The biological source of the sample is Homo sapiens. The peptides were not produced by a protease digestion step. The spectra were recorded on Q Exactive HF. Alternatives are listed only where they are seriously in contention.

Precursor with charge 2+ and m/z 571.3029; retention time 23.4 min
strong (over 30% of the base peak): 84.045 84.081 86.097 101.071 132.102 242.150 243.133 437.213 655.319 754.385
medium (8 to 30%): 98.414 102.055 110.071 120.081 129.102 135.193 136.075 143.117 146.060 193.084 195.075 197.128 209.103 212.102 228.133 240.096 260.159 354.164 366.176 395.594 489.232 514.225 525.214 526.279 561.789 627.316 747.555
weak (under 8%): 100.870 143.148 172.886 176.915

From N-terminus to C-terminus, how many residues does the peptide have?
A total of 10 residues.

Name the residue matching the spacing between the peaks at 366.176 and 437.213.
For a gap of 71.037, the match is alanine (A), with residue mass 71.037.

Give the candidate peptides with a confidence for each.
1. VEHAFAVQQL, secure

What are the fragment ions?
84.045 imm. E-H2O, 86.097 imm. L/I, 101.071 imm. Q, 102.055 imm. E, 110.071 imm. H, 120.081 imm. F, 132.102 y1, 242.150 y2-H2O, 243.133 y2-NH3, 260.159 y2, 366.176 b3, 437.213 b4, 655.319 b6, 754.385 b7

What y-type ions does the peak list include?
y1 and y2.

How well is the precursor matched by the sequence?
Theory gives m/z 571.3037; the error is then -1.3 ppm.

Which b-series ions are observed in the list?
b3, b4, b6 and b7.

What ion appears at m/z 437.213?
The peak at m/z 437.213 belongs to b4, i.e. the first 4 residues (VEHA), charge 1+.